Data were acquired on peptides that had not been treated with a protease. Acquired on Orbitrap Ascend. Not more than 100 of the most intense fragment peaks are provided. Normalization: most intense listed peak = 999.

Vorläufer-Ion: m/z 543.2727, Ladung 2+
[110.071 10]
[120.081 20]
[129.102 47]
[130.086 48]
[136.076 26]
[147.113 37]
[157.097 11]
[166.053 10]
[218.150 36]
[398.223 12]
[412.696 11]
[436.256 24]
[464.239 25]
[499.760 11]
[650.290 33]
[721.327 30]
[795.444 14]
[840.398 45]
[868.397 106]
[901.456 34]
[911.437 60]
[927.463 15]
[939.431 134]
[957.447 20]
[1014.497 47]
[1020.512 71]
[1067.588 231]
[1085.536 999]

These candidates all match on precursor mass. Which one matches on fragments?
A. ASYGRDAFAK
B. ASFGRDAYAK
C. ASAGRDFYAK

A fits best. Matches among the b and y ions: 10 for A, 7 for B and 7 for C.

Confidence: 0.99
What each peak is:
  147.113 y1
  218.150 y2
  436.256 y4
  927.463 y8
  464.239 y8++
  1014.497 y9
  650.290 b6
  721.327 b7
  868.397 b8
  939.431 b9
  129.102 y1-H2O
  130.086 y1-NH3
  840.398 a8
  911.437 a9
  1085.536 precursor
  120.081 imm. F
  136.076 imm. Y